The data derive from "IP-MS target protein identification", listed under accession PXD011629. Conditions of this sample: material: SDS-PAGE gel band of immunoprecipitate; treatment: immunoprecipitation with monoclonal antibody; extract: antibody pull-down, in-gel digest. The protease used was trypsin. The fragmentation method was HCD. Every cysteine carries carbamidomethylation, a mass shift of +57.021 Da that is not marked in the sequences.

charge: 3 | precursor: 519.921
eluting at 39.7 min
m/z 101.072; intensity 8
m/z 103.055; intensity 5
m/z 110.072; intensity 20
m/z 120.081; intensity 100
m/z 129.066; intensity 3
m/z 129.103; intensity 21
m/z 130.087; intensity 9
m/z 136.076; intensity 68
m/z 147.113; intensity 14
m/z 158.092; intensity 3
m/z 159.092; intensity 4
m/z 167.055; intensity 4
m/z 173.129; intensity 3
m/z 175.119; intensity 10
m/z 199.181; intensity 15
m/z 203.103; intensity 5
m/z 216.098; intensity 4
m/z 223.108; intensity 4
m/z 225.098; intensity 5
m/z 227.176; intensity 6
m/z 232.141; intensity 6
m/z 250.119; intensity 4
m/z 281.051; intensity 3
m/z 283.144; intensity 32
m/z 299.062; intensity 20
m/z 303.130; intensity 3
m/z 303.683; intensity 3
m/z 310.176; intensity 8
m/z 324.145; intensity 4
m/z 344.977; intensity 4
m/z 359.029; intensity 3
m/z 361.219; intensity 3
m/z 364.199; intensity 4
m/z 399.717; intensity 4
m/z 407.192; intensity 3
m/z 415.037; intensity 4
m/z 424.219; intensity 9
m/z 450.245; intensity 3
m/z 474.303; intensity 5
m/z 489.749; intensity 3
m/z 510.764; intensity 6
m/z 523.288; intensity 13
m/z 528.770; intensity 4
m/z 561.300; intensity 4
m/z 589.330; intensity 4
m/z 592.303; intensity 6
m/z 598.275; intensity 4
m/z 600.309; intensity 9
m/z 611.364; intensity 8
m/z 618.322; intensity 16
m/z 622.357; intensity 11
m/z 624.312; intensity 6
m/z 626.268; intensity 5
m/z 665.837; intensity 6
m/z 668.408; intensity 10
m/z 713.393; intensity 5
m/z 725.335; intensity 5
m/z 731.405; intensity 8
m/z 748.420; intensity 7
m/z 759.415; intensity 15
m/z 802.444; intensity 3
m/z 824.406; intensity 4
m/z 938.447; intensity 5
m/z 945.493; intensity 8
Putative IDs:
- FYSSQWHVVNYK	0.99
Formula: C75H100N18O19 | Bonds covered: 8 of 11 | Protein's organism: Homo sapiens | Observed mass: 1556.741 Da
Interpreted peaks: Q immonium = 101.072, H immonium = 110.072, F immonium = 120.081, y1-H2O = 129.103, y1-NH3 = 130.087, Y immonium = 136.076, y1 = 147.113, W immonium = 159.092, int(SQ) = 216.098, a2 = 283.144, int(SSQ) = 303.130, y2 = 310.176, int(WH) = 324.145, y3-NH3 = 407.192, y3 = 424.219, int(HVVN) = 450.245, y4 = 523.288, y8-NH3++ = 528.770, y5 = 622.357, y10++ = 624.312, y6 = 759.415, y7 = 945.493